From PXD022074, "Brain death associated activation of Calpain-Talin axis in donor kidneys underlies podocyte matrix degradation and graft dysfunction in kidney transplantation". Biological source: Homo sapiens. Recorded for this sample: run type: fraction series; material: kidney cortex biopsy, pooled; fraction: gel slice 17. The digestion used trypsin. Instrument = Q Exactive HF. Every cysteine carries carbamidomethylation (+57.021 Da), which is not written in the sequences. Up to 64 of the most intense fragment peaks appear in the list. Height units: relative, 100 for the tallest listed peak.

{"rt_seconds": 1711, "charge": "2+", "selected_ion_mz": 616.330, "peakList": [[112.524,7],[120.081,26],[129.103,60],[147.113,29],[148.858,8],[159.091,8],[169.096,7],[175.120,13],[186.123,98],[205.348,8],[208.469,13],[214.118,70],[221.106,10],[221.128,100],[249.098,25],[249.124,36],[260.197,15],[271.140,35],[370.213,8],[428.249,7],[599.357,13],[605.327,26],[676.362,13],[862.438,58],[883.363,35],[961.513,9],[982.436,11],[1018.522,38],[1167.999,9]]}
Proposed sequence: NVGVWASGEGKK
Match probability: 0.90
Other candidates: none in contention
Modifications: none
Molecular formula: C54H86N16O17
Calculated monoisotopic mass: 1230.6357 Da
Matched intensity: 57%
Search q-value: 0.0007
Protein match: 4-hydroxy-2-oxoglutarate aldolase, mitochondrial (HOGA1, Q86XE5)
Neutral mass: 1230.645 Da
Stretches of unproven order: N1-V2, S7-K11
Assignments:
129.103	y1-H2O
147.113	y1
159.091	imm. W
186.123	a2
214.118	b2
271.140	b3
370.213	b4
605.327	y6
676.362	y7
862.438	y8
961.513	y9
1018.522	y10